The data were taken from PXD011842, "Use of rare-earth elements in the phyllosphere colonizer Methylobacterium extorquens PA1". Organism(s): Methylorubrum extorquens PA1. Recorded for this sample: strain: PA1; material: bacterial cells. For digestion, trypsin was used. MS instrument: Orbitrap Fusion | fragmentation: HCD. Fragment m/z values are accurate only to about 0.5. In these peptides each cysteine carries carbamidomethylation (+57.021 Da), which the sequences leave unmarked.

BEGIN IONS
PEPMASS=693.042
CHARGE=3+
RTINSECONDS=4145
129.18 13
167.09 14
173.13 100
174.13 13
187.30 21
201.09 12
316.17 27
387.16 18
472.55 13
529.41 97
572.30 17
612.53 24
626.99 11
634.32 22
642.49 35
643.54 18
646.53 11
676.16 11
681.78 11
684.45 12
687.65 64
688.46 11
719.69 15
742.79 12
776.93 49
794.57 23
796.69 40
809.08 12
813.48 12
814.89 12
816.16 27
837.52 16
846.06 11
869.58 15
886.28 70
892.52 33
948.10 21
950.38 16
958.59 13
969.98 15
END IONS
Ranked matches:
1. SLDAVAEGHQGSLGLLGPSLR (90%)
PTMs: none; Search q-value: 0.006; Order not shown by the fragments: S1-L2, A6-L15, P18-R21
Peaks accounted for: a2 = 173.13; b2 = 201.09; b3 = 316.17; b4 = 387.16; y4 = 472.55; y5 = 529.41; y6 = 642.49; y6 M+1 = 643.54; y8-H2O or b17-H2O++ = 794.57; y16++ = 796.69; y17++ = 846.06